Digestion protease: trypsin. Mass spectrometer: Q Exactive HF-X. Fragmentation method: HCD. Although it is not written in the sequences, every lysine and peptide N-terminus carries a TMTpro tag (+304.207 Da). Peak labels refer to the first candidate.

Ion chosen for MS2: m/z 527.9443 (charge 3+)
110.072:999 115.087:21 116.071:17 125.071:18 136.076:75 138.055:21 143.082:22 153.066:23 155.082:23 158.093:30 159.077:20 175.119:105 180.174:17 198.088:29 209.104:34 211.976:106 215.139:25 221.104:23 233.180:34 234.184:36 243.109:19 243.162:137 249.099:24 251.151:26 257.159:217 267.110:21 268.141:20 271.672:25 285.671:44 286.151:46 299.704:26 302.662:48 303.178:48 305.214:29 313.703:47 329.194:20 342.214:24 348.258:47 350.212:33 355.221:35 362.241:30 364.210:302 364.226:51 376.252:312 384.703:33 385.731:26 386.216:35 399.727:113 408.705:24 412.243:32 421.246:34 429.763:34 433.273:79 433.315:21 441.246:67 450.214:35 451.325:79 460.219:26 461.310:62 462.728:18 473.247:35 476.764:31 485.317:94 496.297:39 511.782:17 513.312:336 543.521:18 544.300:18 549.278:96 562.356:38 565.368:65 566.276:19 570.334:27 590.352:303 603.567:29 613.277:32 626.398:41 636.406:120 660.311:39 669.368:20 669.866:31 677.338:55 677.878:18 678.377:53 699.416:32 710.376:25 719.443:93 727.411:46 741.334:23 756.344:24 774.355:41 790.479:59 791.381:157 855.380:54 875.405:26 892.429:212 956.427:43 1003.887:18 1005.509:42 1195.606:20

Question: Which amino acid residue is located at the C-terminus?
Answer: R, that is, arginine.

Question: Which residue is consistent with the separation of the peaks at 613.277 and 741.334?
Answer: Gap: 128.057 | Match: glutamine (Q) | Residue mass: 128.059

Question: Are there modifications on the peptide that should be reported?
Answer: Yes, the peptide is modified: oxidation on M8.

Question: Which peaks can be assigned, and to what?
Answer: 110.072 [imm H]; 136.076 [imm Y]; 158.093 [y1-NH3]; 175.119 [y1]; 215.139 [LT internal]; 243.109 [NQ internal]; 251.151 [HL internal]; 257.159 [b2^2]; 286.151 [y2-NH3]; 303.178 [y2]; 305.214 [intact tag]; 313.703 [b3^2]; 348.258 [a1]; 355.221 [b4-H2O^2]; 364.226 [b4^2]; 376.252 [b1]; 386.216 [y3-CH4SO]; 412.243 [b5-H2O^2]; 421.246 [b5^2]; 450.214 [y3]; 476.764 [b6-NH3^2]; 485.317 [a2]; 513.312 [b2]; 549.278 [y4-CH4SO]; 613.277 [y4]; 626.398 [b3]; 677.338 [y5-CH4SO]; 741.334 [y5]; 791.381 [y6-CH4SO]; 855.380 [y6]; 892.429 [y7-CH4SO]; 956.427 [y7]; 1005.509 [y8-CH4SO]

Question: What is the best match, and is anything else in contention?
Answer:
* AHLTNQYM[Oxidation]QR - 99%